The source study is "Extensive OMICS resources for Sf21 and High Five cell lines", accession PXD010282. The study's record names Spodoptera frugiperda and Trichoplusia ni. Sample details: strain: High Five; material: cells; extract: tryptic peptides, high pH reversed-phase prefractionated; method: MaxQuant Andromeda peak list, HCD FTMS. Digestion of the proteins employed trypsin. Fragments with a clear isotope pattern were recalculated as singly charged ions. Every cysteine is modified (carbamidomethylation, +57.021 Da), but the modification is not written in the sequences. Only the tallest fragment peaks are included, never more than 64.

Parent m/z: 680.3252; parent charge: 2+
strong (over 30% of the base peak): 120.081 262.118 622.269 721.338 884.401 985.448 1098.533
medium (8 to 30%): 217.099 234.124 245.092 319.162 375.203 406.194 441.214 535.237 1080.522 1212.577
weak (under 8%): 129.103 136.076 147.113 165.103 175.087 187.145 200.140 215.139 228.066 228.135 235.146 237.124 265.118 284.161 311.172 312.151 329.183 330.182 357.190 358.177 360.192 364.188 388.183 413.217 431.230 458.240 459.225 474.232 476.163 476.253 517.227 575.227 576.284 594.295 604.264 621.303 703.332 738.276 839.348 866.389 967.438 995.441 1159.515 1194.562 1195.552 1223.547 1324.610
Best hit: FNLTYVSESGDK (99%)
Mods: none
Precursor mass error: +0.3 ppm
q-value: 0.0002
Taxon: Trichoplusia ni
Order not fixed by the main ion series: G10-D11
Annotated peaks:
immonium F: 120.081
y1-H2O: 129.103
immonium Y: 136.076
y1: 147.113
internal LT-CO: 187.145
internal NL-CO: 200.140
internal LT: 215.139
internal NL: 228.135
a2: 234.124
internal TY-CO: 237.124
b2-NH3: 245.092
b2: 262.118
internal TY: 265.118
internal NLT-H2O: 311.172
y3: 319.162
internal NLT: 329.183
b3-H2O: 357.190
b3-NH3: 358.177
internal TYV: 364.188
b3: 375.203
y4-H2O: 388.183
y4: 406.194
b4-H2O: 458.240
b4-NH3: 459.225
b4: 476.253
y5-H2O: 517.227
y5: 535.237
y6-H2O: 604.264
b5-H2O: 621.303
y6: 622.269
y7-H2O: 703.332
y7: 721.338
y8-H2O: 866.389
y8: 884.401
y9-H2O: 967.438
y9: 985.448
y10-H2O: 1080.522
y10: 1098.533
y11-H2O: 1194.562
y11-NH3: 1195.552
y11: 1212.577